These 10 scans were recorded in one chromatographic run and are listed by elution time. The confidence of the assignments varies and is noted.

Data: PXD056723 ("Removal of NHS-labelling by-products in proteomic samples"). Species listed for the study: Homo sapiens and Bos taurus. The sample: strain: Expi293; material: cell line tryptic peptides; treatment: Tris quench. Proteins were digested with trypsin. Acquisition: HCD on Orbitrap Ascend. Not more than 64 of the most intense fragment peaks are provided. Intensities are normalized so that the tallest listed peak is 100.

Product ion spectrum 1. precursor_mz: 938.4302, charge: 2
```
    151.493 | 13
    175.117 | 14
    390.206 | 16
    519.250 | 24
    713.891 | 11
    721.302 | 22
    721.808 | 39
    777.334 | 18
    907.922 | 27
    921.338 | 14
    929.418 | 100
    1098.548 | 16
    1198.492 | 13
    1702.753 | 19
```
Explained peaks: 175.117 is y1, 390.206 is y3, 519.250 is y4, 777.334 is y6, 1198.492 is y9, 721.302 is y11++, 1098.548 is b6, 929.418 is p-NH3++, 721.808 is y11++ M+1
Proposed peptide: [TMTpro]-ESRYEEEEEQSR at M+1 [near certain]

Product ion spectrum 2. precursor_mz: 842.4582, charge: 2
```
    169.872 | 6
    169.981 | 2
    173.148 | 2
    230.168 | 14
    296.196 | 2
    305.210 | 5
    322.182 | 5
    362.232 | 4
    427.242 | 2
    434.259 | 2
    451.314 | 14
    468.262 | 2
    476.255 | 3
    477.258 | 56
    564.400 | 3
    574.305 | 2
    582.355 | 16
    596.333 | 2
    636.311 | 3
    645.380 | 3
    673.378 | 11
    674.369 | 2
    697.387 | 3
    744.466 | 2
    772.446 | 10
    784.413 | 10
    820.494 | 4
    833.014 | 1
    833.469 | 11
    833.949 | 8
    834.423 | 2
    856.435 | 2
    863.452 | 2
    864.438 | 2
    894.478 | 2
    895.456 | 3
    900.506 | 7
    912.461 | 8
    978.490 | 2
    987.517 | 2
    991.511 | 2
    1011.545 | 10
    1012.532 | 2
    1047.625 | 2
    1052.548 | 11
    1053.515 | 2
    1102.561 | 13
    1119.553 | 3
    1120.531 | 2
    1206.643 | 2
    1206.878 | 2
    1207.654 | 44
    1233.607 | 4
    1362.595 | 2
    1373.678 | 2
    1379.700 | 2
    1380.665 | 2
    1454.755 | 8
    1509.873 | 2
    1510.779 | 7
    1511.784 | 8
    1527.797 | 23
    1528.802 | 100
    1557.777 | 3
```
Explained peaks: 451.314 is y1, 582.355 is y2, 697.387 is y3, 784.413 is y4, 912.461 is y5, 1011.545 is y6, 1207.654 is y8, 362.232 is b1, 477.258 is b2, 574.305 is b3, 673.378 is b4, 772.446 is b5, 900.506 is b6, 1102.561 is b8, 1233.607 is b9, 645.380 is a4, 833.949 is p-NH3++, 296.196 is internal-PVV, 305.210 is whole tag
Proposed peptide: [TMTpro]-GDPVVQSDMK[TMTpro] [near certain]

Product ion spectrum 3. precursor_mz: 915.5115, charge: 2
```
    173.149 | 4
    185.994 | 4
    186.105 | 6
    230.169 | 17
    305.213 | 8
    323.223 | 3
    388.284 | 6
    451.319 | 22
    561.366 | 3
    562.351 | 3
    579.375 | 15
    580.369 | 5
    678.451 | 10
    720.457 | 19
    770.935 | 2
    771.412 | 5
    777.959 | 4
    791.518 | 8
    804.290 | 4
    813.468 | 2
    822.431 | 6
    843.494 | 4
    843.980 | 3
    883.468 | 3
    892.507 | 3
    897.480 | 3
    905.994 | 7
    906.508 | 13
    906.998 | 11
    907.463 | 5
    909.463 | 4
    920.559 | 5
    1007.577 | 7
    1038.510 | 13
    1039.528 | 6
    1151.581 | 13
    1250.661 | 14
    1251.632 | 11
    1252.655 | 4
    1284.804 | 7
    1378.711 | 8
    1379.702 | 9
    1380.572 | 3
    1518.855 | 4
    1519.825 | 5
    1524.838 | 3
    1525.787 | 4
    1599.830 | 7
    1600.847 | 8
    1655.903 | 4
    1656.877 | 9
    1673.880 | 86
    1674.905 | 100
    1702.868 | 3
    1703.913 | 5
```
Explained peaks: 451.319 is y1, 579.375 is y2, 678.451 is y3, 791.518 is y4, 1038.510 is b7, 1151.581 is b8, 1250.661 is b9, 1378.711 is b10, 561.366 is y2-H2O, 562.351 is y2-NH3, 905.994 is p-H2O++, 906.508 is p-NH3++, 305.213 is whole tag
Proposed peptide: [TMTpro]-NMGSWASLVQK[TMTpro] at M+1 [toss-up]

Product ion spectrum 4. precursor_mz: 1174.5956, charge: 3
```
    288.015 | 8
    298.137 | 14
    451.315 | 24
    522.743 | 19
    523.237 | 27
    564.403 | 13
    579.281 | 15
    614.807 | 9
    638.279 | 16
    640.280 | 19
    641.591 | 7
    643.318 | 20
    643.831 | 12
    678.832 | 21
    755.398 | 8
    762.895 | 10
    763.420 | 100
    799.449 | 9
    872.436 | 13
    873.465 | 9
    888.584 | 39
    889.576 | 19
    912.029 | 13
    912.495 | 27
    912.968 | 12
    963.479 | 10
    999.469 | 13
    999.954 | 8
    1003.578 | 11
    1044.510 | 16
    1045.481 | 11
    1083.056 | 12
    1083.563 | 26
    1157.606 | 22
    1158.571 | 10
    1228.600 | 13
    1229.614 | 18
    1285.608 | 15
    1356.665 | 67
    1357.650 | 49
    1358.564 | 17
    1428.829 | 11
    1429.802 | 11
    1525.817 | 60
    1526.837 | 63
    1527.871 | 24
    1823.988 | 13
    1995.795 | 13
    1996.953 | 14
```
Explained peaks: 451.315 is y1, 564.403 is y2, 888.584 is y5, 1429.802 is y10, 1526.837 is y11, 799.449 is y12++, 1823.988 is y14, 912.495 is y14++, 1083.563 is y18++, 872.436 is b5, 1044.510 is b7, 522.743 is b7++, 579.281 is b8++, 1228.600 is b9, 614.807 is b9++, 643.318 is b10++, 1356.665 is b11, 678.832 is b11++, 762.895 is b13++, 755.398 is y11-NH3++, 1357.650 is b25-NH3++, 298.137 is internal-PEA
Proposed peptide: [TMTpro]-SHVEDGDIAGAPASSPEAPPAEQ[Deamidated]DPVQLK[TMTpro] [toss-up] or [TMTpro]-SHVEDGDIAGAPASSPEAPPAEQDPVQLK[TMTpro] at M+1 [long shot]

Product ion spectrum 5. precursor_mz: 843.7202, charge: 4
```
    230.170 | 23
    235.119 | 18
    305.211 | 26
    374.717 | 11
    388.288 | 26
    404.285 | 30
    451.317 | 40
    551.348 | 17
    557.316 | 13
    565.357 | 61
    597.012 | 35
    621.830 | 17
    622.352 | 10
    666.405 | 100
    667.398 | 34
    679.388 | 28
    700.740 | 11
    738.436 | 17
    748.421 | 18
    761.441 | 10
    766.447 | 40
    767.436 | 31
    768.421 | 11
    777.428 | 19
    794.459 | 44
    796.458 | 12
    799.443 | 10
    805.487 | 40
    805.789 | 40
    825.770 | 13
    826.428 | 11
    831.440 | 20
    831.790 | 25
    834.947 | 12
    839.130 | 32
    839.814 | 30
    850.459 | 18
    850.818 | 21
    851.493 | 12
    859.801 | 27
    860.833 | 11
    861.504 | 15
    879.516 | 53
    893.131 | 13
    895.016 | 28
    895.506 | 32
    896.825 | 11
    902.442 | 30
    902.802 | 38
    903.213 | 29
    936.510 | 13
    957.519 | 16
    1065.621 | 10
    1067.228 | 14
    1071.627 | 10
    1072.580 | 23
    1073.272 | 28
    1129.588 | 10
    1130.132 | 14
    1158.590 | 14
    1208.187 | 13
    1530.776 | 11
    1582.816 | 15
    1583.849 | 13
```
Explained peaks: 451.317 is y1, 565.357 is y2, 666.405 is y3, 794.459 is y4, 957.519 is y5, 1158.590 is y7, 1065.621 is y13++, 1130.132 is y14++, 799.443 is y15+++, 831.790 is y16+++, 404.285 is b1, 551.348 is b2, 766.447 is b4, 879.516 is b5, 557.316 is b7++, 895.506 is b10++, 667.398 is b12+++, 1208.187 is b16++, 805.789 is b16+++, 936.510 is b19+++, 777.428 is y4-NH3, 748.421 is b4-H2O, 861.504 is b5-H2O, 235.119 is internal-PH, 305.211 is whole tag
Proposed peptide: [TMTpro]-VFQSLPHEN[Deamidated]K[TMTpro]PLTLSNYQTNK[TMTpro] [long shot] or [TMTpro]-VFQSLPHENK[TMTpro]PLTLSNYQTNK[TMTpro] at M+1 [long shot] or [TMTpro]-VFQSLPHENK[TMTpro]PLTLSN[Deamidated]YQTNK[TMTpro] [long shot]

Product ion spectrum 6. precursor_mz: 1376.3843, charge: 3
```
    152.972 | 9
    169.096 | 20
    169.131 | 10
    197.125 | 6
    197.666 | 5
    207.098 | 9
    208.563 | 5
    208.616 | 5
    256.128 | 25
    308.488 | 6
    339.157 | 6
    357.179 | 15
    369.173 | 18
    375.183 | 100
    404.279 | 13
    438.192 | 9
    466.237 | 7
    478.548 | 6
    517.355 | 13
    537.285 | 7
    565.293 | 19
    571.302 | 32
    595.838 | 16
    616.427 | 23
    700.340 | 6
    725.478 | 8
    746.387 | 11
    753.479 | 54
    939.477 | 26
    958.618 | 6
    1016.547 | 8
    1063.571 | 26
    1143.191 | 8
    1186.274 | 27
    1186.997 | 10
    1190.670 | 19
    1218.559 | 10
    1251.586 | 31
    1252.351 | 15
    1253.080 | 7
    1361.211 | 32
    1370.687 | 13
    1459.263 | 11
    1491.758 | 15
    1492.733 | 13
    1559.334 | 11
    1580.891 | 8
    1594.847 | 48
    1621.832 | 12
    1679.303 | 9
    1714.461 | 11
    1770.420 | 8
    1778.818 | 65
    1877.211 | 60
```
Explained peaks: 207.098 is y2, 375.183 is y4, 571.302 is y6, 700.340 is y7, 939.477 is y10, 404.279 is b1, 517.355 is b2, 616.427 is b3, 753.479 is b4, 1190.670 is b8, 595.838 is b8++, 1491.758 is b11, 746.387 is b11++, 1361.211 is b19++, 1459.263 is b21++, 1559.334 is b23++, 1594.847 is b24++, 357.179 is y4-H2O, 1679.303 is y30-NH3++, 1770.420 is b28-NH3++, 1370.687 is p-NH3+++, 169.096 is internal-AP, 169.131 is internal-PV-CO, 197.125 is internal-PV, 256.128 is internal-PAS, 369.173 is internal-EAAP, 438.192 is internal-PPQD, 565.293 is internal-PVEAAP
Proposed peptide: [TMTpro]-VLVHPPQDGEDEPTLVQ[Deamidated]K[TMTpro]EPVEAAPAAEPVPAST [likely]

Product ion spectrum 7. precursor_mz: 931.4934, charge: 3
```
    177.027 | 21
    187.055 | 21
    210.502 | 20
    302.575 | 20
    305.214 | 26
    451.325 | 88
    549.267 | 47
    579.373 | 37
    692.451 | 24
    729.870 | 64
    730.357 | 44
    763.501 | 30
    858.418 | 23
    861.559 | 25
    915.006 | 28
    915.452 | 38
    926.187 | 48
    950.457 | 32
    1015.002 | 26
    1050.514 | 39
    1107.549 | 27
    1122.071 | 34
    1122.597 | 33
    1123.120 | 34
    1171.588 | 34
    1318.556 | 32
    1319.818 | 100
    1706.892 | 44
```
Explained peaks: 451.325 is y1, 579.373 is y2, 692.451 is y3, 763.501 is y4, 729.870 is b10++, 858.418 is b12++, 1015.002 is b15++, 1050.514 is b16++, 305.214 is whole tag
Proposed peptide: [TMTpro]-EDVRPEEIADQELAEALQK[TMTpro] at M+1 [very likely]

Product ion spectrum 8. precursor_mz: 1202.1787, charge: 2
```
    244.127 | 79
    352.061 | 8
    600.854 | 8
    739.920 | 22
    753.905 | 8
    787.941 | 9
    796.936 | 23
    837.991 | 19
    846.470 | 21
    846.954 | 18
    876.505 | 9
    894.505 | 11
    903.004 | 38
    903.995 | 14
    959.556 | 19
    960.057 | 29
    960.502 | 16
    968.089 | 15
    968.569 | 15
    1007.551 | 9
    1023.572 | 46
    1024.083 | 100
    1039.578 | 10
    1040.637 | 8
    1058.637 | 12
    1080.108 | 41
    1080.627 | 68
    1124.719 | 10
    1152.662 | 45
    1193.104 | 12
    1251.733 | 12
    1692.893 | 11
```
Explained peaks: 244.127 is y2, 876.505 is b5, 1039.578 is b6, 1152.662 is b7, 796.936 is b12++, 846.470 is b13++, 903.004 is b14++, 959.556 is b15++, 1023.572 is b16++, 1080.108 is b17++, 787.941 is b12-H2O++, 894.505 is b14-NH3++, 960.057 is b15++ M+1, 1024.083 is b16++ M+1
Proposed peptide: [TMTpro]-SRNITYLPAGQSVLLQLPQ at M+1 [near certain]

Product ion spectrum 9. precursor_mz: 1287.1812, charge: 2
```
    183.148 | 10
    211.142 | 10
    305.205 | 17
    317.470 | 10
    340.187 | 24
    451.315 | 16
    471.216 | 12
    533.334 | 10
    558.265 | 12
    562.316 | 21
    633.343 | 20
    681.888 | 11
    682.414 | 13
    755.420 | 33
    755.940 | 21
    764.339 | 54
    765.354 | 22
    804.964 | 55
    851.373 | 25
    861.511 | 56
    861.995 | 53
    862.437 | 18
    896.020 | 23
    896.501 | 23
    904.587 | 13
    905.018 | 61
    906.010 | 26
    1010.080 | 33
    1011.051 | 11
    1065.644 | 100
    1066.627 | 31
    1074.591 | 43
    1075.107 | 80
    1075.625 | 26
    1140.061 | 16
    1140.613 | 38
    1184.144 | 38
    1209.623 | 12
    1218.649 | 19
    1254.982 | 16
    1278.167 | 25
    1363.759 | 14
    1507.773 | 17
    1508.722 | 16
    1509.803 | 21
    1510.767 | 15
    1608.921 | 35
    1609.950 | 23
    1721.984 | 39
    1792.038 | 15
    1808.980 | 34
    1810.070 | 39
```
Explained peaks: 764.339 is y7, 851.373 is y8, 562.316 is b2, 633.343 is b3, 1065.644 is b4, 1608.921 is b9, 804.964 is b9++, 1721.984 is b10, 861.511 is b10++, 905.018 is b11++, 1010.080 is b13++, 1074.591 is b14++, 1792.038 is b11-NH3, 896.020 is b11-H2O++, 896.501 is b11-NH3++, 1218.649 is b17-NH3++, 1278.167 is p-NH3++, 183.148 is internal-PL-CO, 211.142 is internal-PL
Proposed peptide: [TMTpro]-QEAK[TMTpro]PEAFVLSPLEMSST at M+1 [very likely]

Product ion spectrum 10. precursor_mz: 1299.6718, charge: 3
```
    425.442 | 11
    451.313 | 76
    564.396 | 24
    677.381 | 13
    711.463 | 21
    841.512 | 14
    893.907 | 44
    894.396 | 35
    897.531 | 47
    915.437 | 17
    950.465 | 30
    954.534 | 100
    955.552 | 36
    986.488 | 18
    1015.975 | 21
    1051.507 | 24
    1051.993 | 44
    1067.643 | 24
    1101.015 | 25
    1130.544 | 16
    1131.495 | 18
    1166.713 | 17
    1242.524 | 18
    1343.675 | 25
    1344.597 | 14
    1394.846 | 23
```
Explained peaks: 451.313 is y1, 564.396 is y2, 711.463 is y3, 897.531 is y5, 1067.643 is y7, 1166.713 is y8, 1394.846 is y10, 986.488 is b6, 1130.544 is b8, 1343.675 is b11
Proposed peptide: [TMTpro]-M[Oxidation]FQSTAGSGGVQEDALMAVSTLVEVLGGEFLK[TMTpro] at M+1 [very likely]